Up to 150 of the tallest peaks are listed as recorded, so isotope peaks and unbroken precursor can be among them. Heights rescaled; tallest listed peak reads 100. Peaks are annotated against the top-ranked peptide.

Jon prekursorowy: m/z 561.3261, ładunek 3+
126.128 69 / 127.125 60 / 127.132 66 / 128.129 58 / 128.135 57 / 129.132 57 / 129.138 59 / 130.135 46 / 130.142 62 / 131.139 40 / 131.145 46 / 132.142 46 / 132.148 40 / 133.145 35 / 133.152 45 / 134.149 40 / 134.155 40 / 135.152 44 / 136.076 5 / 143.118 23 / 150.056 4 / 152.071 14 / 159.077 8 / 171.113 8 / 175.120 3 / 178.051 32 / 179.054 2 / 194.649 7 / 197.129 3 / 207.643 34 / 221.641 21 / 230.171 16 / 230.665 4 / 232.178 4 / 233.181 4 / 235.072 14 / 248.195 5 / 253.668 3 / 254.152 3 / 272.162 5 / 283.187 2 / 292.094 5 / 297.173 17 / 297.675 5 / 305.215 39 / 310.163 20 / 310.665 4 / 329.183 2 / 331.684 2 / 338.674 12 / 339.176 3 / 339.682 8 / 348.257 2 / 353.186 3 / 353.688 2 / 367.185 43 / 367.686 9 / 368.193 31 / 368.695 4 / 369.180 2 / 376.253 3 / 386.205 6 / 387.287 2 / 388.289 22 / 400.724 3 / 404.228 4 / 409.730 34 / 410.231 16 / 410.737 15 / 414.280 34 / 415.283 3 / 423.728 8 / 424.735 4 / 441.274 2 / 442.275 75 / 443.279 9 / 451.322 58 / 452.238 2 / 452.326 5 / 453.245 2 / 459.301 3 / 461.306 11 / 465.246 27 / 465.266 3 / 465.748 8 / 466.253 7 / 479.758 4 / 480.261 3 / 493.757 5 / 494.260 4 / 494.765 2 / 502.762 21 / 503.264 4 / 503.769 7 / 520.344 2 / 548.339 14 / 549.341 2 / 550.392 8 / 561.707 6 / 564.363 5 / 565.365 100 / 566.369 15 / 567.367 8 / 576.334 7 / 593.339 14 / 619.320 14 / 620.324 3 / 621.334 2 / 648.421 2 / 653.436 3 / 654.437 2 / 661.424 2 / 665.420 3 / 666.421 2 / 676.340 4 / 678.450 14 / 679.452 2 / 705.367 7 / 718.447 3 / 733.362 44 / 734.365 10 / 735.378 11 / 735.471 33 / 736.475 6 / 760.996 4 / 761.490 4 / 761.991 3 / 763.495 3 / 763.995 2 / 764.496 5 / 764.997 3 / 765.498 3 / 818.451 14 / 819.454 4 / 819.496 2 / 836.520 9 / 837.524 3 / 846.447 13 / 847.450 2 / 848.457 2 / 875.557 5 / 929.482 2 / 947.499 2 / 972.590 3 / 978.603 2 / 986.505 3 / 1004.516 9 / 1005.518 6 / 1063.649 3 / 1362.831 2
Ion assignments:
ion	m/z
y1	451.322
y2	565.365
y2^2	283.187
y3	678.450
y4	735.471
b3	576.334
b6	947.499
y3-NH3	661.424
y4-NH3	718.447
a2	461.306
a3	548.339
cleaved tag	305.215
tag reporter	126.128
tag reporter	127.125
tag reporter	127.132
tag reporter	128.129
tag reporter	128.135
tag reporter	129.132
tag reporter	129.138
tag reporter	130.135
tag reporter	130.142
tag reporter	131.139
tag reporter	131.145
tag reporter	132.142
tag reporter	132.148
tag reporter	133.145
tag reporter	133.152
tag reporter	134.149
tag reporter	134.155
tag reporter	135.152
y1 isotope	452.326
a3 isotope	549.341
y2 isotope	566.369
y2 2nd isotope	567.367
y3 isotope	679.452
y4 isotope	736.475
Candidate peptides:
1) (tmtpro)-SPSLEEGLNK(tmtpro) (very high)
PTMs: a TMTpro tag on the N-terminus and a TMTpro tag on K10
Formula: C61[13C]14H126N14[15N]4O24
Theoretical neutral mass: 1680.9543 Da
Intensity explained: 55%
Cleavages seen: 5 of 9
Protein's organism: Mus musculus
Observed mass: 1680.956 Da
Order not shown by the fragments: S1-S3, L4-E6

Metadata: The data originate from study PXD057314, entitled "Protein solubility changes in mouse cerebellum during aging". Sampled organism(s): Mus musculus. Experimental condition: run type: fraction series; material: cerebellum; fraction: 20. Peptides were generated by digestion with trypsin. Mass spectrometer: Orbitrap Exploris 480. Fragmentation method: HCD.